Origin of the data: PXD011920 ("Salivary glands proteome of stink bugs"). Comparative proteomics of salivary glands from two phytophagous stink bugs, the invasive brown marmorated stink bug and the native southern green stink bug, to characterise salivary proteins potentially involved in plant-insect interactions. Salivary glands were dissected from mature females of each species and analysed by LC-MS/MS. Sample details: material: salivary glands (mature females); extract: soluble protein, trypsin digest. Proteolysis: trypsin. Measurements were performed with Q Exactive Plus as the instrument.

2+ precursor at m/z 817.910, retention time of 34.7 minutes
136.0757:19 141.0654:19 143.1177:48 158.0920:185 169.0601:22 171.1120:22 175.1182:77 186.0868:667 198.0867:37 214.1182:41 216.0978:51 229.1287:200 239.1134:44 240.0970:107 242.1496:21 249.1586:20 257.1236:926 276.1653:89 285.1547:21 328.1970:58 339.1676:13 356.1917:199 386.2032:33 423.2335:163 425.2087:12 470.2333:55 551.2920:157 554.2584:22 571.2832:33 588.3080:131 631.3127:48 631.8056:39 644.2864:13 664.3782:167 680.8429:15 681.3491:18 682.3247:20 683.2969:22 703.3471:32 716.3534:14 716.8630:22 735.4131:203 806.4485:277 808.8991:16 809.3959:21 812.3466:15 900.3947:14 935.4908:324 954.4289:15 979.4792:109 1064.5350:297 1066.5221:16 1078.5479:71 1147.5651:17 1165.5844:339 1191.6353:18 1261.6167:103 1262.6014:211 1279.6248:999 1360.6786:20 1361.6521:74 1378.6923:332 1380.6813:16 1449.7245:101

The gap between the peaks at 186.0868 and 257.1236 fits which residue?
The step is 71.0368; alanine (A) has residue mass 71.0371 and matches it.

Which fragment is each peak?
{"175.1182": "y1 +R", "276.1653": "y2 +T", "423.2335": "y3 +F", "551.2920": "y4 +Q", "664.3782": "y5 +L", "735.4131": "y6 +A", "806.4485": "y7 +A", "935.4908": "y8 +E", "1064.5350": "y9 +E", "1165.5844": "y10 +T", "1279.6248": "y11 +N", "1378.6923": "y12 +V", "1449.7245": "y13 +A", "186.0868": "b2 +NA", "257.1236": "b3 +A", "356.1917": "b4 +V", "470.2333": "b5 +N", "571.2832": "b6 +T", "900.3947": "b9 +EEA", "1147.5651": "y10-H2O", "1261.6167": "y11-H2O", "1262.6014": "y11-NH3", "631.3127": "y11-H2O^2", "631.8056": "y11-NH3^2", "1360.6786": "y12-H2O", "680.8429": "y12-H2O^2", "169.0601": "b2-NH3", "239.1134": "b3-H2O", "240.0970": "b3-NH3", "339.1676": "b4-NH3", "554.2584": "b6-NH3", "683.2969": "b7-NH3", "812.3466": "b8-NH3", "1066.5221": "b11-H2O", "158.0920": "a2", "229.1287": "a3", "328.1970": "a4", "808.8991": "p-H2O^2", "809.3959": "p-NH3^2", "143.1177": "internal-AV-CO", "171.1120": "internal-AV", "198.0867": "internal-NT-H2O", "214.1182": "internal-VN", "216.0978": "internal-NT", "242.1496": "internal-LQ", "285.1547": "internal-AVN", "386.2032": "internal-AVNT", "681.3491": "y12-H2O^2+i"}

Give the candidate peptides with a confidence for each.
NAAVNTEEAALQFTR
How sure: firm

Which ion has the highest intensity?
m/z 1279.6248 = y11; the last 11 residues (NTEEAALQFTR), charge 1+.

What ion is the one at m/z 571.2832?
That's b6 at m/z 571.2832, in other words the first 6 residues (NAAVNT), charge 1+.

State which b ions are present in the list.
b2, b3, b4, b5, b6 and b9.

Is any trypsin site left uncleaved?
Zero.